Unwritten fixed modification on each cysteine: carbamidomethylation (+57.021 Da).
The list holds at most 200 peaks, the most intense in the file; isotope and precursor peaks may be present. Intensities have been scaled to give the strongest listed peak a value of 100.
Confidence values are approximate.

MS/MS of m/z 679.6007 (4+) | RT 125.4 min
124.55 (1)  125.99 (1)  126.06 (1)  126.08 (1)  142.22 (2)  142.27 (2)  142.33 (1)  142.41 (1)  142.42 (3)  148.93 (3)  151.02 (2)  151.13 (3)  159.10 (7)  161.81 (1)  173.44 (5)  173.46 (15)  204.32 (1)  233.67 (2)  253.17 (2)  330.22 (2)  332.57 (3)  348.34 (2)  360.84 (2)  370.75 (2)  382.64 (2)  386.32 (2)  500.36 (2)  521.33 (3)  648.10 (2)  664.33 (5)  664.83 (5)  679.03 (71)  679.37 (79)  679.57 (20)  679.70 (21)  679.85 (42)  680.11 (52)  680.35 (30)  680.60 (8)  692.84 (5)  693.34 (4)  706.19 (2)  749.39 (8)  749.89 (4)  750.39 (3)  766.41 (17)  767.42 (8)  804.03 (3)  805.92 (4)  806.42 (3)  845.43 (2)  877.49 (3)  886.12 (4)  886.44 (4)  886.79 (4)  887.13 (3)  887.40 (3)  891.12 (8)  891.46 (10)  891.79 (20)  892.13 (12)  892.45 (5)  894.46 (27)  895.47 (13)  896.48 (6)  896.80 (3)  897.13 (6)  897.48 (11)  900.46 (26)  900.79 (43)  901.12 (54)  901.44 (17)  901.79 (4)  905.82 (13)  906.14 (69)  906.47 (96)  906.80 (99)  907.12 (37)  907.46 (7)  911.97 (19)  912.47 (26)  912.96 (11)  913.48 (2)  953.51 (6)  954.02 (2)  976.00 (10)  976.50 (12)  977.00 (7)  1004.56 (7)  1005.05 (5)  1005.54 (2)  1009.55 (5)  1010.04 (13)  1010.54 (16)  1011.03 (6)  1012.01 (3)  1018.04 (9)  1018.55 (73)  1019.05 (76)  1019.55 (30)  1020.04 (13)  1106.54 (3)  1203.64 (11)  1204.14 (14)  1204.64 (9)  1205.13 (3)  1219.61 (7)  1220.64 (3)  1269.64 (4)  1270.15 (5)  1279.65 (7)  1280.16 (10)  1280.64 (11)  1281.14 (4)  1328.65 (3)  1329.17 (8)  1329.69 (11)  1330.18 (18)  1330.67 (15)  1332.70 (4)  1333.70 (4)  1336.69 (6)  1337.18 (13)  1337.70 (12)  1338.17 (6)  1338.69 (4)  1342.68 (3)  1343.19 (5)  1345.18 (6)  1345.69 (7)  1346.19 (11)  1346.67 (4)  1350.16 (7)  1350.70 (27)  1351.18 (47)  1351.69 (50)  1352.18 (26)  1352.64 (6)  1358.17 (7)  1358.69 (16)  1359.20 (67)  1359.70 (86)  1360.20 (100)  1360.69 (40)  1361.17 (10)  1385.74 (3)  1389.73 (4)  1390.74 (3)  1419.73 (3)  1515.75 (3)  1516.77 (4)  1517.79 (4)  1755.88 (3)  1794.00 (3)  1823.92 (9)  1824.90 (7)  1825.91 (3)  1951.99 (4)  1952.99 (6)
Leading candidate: YMQAVRQDPLLGSSETFNSFLRR
Probability: 90%
PTMs: none
Chemical formula: C119H187N35O36S
Precursor mass error: +5.1 ppm
Cleavages seen: 7 of 22
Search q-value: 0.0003
From protein: Sorting nexin-17 (Snx17, Q8BVL3)
Position in protein: 82-104
Organism: Mus musculus
Observed mass: 2714.374 Da
Peak labels:
z1+	159.10
z11++	664.33
z11++ isotope	664.83
z12++	692.84
z12++ isotope	693.34
z13++	749.39
z13++ isotope	749.89
c6+	766.41
c6+ isotope	767.42
z14++	805.92
z14++ isotope	806.42
z16++	911.97
z16++ isotope	912.47
z16++ 2nd isotope	912.96
z17++	976.00
z17++ isotope	976.50
z17++ 2nd isotope	977.00
c9+	1106.54
c10+	1219.61
c22++	1279.65
c22++ isotope	1280.16
c12+	1389.73
z16+H+	1823.92
z17+H+	1951.99
z17+H+ isotope	1952.99

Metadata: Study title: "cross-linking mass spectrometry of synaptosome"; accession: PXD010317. The material is from Mus musculus. Experimental condition: run type: fraction series; strain: C57BL/6; material: cerebellum; extract: synaptosome fraction; treatment: DSSO cross-linking; fraction: SCX fraction 19. The protease used was trypsin. Note that the data were acquired on LTQ Orbitrap Elite with ETD fragmentation.